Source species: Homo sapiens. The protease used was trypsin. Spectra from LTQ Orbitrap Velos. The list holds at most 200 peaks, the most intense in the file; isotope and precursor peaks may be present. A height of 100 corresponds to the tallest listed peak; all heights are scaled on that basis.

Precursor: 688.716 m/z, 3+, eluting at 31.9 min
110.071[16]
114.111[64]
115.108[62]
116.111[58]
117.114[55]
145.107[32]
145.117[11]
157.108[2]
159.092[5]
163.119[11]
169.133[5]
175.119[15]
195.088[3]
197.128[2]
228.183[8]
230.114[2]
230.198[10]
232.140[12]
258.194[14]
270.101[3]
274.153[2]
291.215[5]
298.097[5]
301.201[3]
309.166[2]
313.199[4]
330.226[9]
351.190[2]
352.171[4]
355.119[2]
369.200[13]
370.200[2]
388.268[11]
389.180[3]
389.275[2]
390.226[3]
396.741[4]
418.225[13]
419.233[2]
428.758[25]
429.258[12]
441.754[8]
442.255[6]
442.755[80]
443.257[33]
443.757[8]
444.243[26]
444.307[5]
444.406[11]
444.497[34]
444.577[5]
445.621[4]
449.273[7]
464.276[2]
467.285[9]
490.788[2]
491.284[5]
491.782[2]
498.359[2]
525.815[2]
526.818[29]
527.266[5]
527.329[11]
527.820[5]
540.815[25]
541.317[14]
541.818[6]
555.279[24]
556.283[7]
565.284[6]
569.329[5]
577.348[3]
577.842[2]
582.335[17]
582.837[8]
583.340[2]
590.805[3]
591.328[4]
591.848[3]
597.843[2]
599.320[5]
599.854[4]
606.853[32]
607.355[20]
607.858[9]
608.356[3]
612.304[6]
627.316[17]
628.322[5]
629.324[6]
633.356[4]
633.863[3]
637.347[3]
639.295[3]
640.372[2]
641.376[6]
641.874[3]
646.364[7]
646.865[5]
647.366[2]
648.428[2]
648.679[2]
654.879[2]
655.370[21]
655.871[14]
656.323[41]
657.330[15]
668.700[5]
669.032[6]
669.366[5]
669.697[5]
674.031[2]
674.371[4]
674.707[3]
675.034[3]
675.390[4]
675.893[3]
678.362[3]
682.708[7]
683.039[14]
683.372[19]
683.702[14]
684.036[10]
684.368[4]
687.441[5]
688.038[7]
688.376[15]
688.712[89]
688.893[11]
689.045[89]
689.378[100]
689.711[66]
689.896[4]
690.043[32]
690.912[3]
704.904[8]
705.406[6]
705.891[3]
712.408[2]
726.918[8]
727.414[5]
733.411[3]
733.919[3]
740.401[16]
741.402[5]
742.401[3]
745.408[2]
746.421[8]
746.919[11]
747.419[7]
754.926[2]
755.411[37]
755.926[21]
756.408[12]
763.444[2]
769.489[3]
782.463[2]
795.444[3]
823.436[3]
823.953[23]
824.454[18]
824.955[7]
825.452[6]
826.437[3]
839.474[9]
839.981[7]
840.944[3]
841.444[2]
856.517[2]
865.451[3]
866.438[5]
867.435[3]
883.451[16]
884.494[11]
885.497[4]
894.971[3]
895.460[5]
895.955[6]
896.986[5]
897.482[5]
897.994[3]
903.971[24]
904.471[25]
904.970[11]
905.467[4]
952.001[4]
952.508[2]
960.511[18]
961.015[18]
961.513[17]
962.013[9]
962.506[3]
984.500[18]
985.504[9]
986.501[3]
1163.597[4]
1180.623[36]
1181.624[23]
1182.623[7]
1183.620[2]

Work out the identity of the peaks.
m/z 110.071: immonium H
m/z 114.111: reporter ion
m/z 115.108: reporter ion
m/z 116.111: reporter ion
m/z 117.114: reporter ion
m/z 145.107: whole tag
m/z 157.108: y1-18
m/z 159.092: immonium W
m/z 169.133: internal-PV-28
m/z 175.119: y1
m/z 195.088: internal-HG
m/z 197.128: internal-PV
m/z 230.114: internal-TQ
m/z 230.198: a1
m/z 232.140: y2
m/z 258.194: b1
m/z 270.101: internal-C[Carbamidomethyl]H-28
m/z 298.097: internal-C[Carbamidomethyl]H
m/z 330.226: internal-GK[iTRAQ4plex]
m/z 351.190: y3-18
m/z 352.171: y3-17
m/z 355.119: internal-C[Carbamidomethyl]HG
m/z 369.200: y3
m/z 370.200: y3 13C
m/z 390.226: a2
m/z 418.225: b2
m/z 419.233: b2 13C
m/z 442.755: b5(2+)
m/z 443.257: b5(2+) 13C
m/z 443.757: b5(2+) 13C2
m/z 467.285: internal-HGK[iTRAQ4plex]
m/z 491.284: b6(2+)
m/z 491.782: b6(2+) 13C
m/z 540.815: b7(2+)
m/z 541.317: b7(2+) 13C
m/z 541.818: b7(2+) 13C2
m/z 555.279: b3
m/z 556.283: b3 13C
m/z 582.335: b8-18(2+)
m/z 582.837: b8-18(2+) 13C
m/z 583.340: b8-18(2+) 13C2
m/z 612.304: b4
m/z 627.316: internal-C[Carbamidomethyl]HGK[iTRAQ4plex]
m/z 628.322: internal-C[Carbamidomethyl]HGK[iTRAQ4plex] 13C
m/z 639.295: y5-17
m/z 646.364: b9-18(2+)
m/z 646.865: b9-18(2+) 13C
m/z 647.366: b9-18(2+) 13C2
m/z 655.370: b9(2+)
m/z 655.871: b9(2+) 13C
m/z 656.323: y5
m/z 657.330: y5 13C
m/z 682.708: precursor-18(3+)
m/z 683.039: precursor-17(3+)
m/z 683.372: precursor-17(3+) 13C
m/z 683.702: precursor-17(3+) 13C2
m/z 684.036: precursor-17(3+) 13C3
m/z 688.712: precursor(3+)
m/z 689.045: precursor(3+) 13C
m/z 689.378: precursor(3+) 13C2
m/z 689.711: precursor(3+) 13C3
m/z 704.904: b10(2+)
m/z 705.406: b10(2+) 13C
m/z 726.918: y11(2+)
m/z 727.414: y11(2+) 13C
m/z 746.421: b11-18(2+)
m/z 746.919: b11-17(2+)
m/z 747.419: b11-17(2+) 13C
m/z 823.953: y13(2+)
m/z 824.454: y13(2+) 13C
m/z 824.955: y13(2+) 13C2
m/z 825.452: y13(2+) 13C3
m/z 856.517: a5
m/z 865.451: y7-18
m/z 866.438: y7-17
m/z 867.435: y7-17 13C
m/z 883.451: y7
m/z 884.494: b5
m/z 885.497: b5 13C
m/z 894.971: y14-18(2+)
m/z 895.460: y14-17(2+)
m/z 895.955: y14-17(2+) 13C
m/z 903.971: y14(2+)
m/z 904.471: y14(2+) 13C
m/z 904.970: y14(2+) 13C2
m/z 905.467: y14(2+) 13C3
m/z 984.500: y8
m/z 985.504: y8 13C
m/z 986.501: y8 13C2
m/z 1163.597: y10-17
m/z 1180.623: y10
m/z 1181.624: y10 13C
m/z 1182.623: y10 13C2
m/z 1183.620: y10 13C3

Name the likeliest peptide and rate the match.
[iTRAQ4plex]-IC[Carbamidomethyl]HGK[iTRAQ4plex]PVTQVTWHGR
Confidence in the match: 0.90
Next best: -

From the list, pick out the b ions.
b1, b2, b3, b4, b5, b6, b7, b9 and b10.

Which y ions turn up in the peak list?
y1, y2, y3, y5, y7, y8, y10, y11, y13 and y14.

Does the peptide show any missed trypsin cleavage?
It has none.